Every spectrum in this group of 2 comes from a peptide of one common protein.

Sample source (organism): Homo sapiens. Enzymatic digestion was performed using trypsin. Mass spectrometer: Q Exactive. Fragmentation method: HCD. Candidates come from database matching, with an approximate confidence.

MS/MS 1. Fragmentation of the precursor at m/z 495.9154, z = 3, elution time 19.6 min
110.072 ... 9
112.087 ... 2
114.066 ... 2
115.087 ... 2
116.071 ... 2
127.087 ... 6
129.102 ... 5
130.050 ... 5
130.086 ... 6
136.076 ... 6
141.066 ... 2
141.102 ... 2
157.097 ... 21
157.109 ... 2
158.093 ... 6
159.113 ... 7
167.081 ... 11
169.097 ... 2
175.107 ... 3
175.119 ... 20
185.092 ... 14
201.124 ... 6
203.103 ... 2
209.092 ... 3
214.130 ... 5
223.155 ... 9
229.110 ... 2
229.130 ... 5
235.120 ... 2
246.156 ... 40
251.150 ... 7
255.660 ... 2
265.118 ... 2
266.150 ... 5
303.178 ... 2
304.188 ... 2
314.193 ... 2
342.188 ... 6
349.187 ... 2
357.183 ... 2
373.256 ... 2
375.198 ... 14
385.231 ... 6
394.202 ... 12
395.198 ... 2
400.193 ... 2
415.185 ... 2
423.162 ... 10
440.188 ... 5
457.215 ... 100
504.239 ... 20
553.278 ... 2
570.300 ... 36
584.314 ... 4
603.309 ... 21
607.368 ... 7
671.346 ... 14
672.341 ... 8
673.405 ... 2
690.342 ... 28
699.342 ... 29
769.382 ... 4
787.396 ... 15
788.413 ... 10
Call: [Carbamidomethyl]-RQDLEPSVEEAR
ID confidence: 0.90
Also possible: n/a
Annotated peaks: Imm-R-17 112.087; internal PS-28 157.097; y1-18 157.109; y1-17 158.093; internal PS-18 167.081; y1 175.119; internal PS 185.092; b1 214.130; b3^2 229.110; y2-17 229.130; y2 246.156; a2 314.193; b2 342.188; y3 375.198; y7^2 394.202; b3-17 440.188; b3 457.215; y4 504.239; b4-17 553.278; b4 570.300; y5 603.309; a5 671.346; y6 690.342; b5 699.342; y7-18 769.382; y7 787.396

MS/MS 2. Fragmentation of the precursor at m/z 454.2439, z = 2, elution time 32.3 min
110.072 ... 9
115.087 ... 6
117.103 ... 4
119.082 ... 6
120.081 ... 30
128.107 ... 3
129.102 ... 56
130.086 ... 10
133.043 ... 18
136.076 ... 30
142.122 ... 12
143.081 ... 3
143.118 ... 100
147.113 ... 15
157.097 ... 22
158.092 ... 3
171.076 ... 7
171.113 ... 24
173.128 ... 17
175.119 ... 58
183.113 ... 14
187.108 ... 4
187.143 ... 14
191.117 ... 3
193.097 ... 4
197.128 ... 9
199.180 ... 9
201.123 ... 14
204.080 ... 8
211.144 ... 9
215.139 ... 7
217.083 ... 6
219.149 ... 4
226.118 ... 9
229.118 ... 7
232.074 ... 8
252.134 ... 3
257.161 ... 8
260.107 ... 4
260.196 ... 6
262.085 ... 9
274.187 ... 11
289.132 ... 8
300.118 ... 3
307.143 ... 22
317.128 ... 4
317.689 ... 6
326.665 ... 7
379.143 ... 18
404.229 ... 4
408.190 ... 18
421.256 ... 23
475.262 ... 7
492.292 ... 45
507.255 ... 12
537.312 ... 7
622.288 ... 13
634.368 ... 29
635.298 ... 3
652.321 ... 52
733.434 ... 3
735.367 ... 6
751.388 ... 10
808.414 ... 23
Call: VGVC[Carbamidomethyl]AFVR
ID confidence: 0.99
Also possible: n/a
Annotated peaks: Imm-F 120.081; a2 129.102; Imm-C(cam) 133.043; b2 157.097; y1-17 158.092; y1 175.119; y2-17 257.161; y2 274.187; internal GVC[Carbamidomethyl] 317.128; y5^2 326.665; internal C[Carbamidomethyl]AF 379.143; y3-17 404.229; y3 421.256; y4-17 475.262; y4 492.292; y5-17 635.298; y5 652.321; y6 751.388; y7 808.414

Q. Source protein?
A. DNA repair protein RAD52 homolog (RAD52, P43351).

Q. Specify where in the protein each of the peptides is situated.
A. VGVCAFVR (105-112), RQDLEPSVEEAR (193-204).

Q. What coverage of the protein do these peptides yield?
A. They account for 20 of the protein's 418 residues (5%).